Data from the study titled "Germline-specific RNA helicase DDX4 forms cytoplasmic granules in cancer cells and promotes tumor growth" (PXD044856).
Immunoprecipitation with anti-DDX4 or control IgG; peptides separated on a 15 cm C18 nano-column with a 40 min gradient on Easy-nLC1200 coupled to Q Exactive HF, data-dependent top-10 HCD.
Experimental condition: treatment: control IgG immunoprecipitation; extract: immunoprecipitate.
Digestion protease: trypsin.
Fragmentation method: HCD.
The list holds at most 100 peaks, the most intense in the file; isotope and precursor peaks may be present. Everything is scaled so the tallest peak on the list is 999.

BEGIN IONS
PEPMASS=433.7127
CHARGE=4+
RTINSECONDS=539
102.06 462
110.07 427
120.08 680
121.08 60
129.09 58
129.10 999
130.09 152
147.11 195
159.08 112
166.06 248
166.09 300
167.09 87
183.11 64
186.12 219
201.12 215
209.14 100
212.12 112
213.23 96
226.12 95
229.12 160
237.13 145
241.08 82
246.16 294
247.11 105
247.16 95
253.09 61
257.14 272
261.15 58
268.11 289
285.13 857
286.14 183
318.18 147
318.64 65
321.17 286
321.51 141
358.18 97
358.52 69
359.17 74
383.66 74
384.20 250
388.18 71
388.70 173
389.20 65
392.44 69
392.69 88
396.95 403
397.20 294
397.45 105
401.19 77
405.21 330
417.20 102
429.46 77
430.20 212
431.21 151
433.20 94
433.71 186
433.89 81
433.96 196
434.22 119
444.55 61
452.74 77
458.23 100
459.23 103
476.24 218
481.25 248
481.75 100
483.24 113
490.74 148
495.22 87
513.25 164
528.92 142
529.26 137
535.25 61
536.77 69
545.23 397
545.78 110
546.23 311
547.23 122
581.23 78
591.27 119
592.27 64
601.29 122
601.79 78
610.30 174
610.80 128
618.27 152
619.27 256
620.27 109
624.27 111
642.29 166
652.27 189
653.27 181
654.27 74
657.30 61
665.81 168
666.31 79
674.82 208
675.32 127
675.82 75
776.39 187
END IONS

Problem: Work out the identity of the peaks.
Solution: 102.06: Imm-E, 110.07: Imm-H, 120.08: Imm-F, 121.08: Imm-F 13C, 129.10: y1-H2O, 130.09: y1-NH3, 147.11: y1, 159.08: internal-AS, 186.12: internal-GK, 201.12: internal-VE-CO, 209.14: internal-HV-CO, 229.12: internal-VE, 237.13: internal-HV, 257.14: a2, 261.15: y2, 285.13: b2, 286.14: b2 13C, 318.18: y3, 321.17: y10^3, 321.51: y10^3 13C, 384.20: b3, 388.18: y4-NH3, 388.70: y8^2, 389.20: y8^2 13C, 396.95: y15^4, 397.20: y15^4 13C, 397.45: y15^4 13C2, 405.21: y4, 429.46: prec-NH3^4, 433.71: prec^4, 433.96: prec^4 13C, 452.74: y9^2, 458.23: y5-H2O, 476.24: y5, 481.25: y10^2, 481.75: y10^2 13C, 483.24: y14^3, 495.22: internal-HVEE, 513.25: b4, 528.92: y15^3, 529.26: y15^3 13C, 536.77: y11-H2O^2, 545.78: y11^2, 591.27: y6, 592.27: y6 13C, 601.29: y12-H2O^2, 601.79: y12-H2O^2 13C, 610.30: y12^2, 610.80: y12^2 13C, 624.27: b5-H2O, 642.29: b5, 665.81: y13-H2O^2, 666.31: y13-H2O^2 13C, 674.82: y13^2, 675.32: y13^2 13C, 675.82: y13^2 13C2, 776.39: y8

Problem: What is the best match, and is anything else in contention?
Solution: FHVEEEGKGKDASGNK
P(correct): 99%
Not ruled out: n/a